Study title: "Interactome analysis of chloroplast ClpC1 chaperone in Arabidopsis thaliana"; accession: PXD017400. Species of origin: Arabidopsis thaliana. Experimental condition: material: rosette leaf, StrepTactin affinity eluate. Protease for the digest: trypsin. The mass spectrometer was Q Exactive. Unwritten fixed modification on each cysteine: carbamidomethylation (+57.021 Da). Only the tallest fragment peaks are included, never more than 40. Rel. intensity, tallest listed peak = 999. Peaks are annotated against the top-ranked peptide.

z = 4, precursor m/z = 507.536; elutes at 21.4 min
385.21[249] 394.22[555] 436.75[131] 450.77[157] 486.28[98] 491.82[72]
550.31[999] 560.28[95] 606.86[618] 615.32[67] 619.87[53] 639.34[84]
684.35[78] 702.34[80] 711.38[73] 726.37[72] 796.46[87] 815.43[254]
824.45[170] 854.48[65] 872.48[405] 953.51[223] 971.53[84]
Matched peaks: y7 (872.48), y7(2+) (436.75), y8(2+) +V (486.28), y10(2+) +GA (550.31), y11(2+) +I (606.86), b6 (615.32), b7 +S (702.34), b8 +I (815.43), y7-18 (854.48)
Peptide candidates:
1. GGEKKDSIIGAVPRETLEK	90%
Modifications: none | Calculated mass: 2026.1059 Da | Bonds covered: 6 of 18 | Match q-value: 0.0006 | Neutral mass: 2026.115 Da